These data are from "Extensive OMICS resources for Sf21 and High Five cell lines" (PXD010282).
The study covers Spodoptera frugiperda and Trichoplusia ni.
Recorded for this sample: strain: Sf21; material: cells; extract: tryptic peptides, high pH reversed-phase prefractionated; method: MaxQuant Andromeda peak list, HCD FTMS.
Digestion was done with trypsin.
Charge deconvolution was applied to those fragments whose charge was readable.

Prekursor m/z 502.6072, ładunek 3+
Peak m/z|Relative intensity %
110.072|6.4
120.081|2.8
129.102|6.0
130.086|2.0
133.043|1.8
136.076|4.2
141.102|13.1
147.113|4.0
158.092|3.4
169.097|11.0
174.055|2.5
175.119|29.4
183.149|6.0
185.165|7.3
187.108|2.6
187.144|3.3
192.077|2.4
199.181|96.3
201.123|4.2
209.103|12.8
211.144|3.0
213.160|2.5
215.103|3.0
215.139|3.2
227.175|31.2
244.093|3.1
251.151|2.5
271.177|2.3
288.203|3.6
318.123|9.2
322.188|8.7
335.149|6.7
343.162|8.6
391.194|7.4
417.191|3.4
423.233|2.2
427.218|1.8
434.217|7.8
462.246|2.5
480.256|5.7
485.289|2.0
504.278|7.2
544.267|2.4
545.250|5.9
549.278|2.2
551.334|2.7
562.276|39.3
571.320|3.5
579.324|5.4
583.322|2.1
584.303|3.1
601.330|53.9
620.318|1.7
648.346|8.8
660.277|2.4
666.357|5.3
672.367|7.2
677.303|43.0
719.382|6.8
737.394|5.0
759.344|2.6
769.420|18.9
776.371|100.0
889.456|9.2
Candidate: AHLTGVSAPAPLTDR
Chance of being right: 99%
Close rivals: none in contention
Formula: C65H108N20O21; Monoisotopic mass: 1504.7998 Da; Explained intensity: 30%; Source protein: Twinfilin (LOC118282401, A0A9R0DLZ0); Taxon: Spodoptera frugiperda; Observed mass: 1504.800 Da; Residues the ladder does not order: A1-H2, T13-D14
What each peak is:
601.330,y5
175.119,y1
769.420,y7
209.103,b2
648.346,b7-H2O
322.188,b3
391.194,y3
504.278,y4
672.367,y6
719.382,b8-H2O
110.072,Imm-H
480.256,b5
579.324,b6
666.357,b7
737.394,b8
158.092,y1-NH3
584.303,y5-NH3
462.246,b5-H2O
423.233,b4
583.322,y5-H2O
427.218,internal PLTD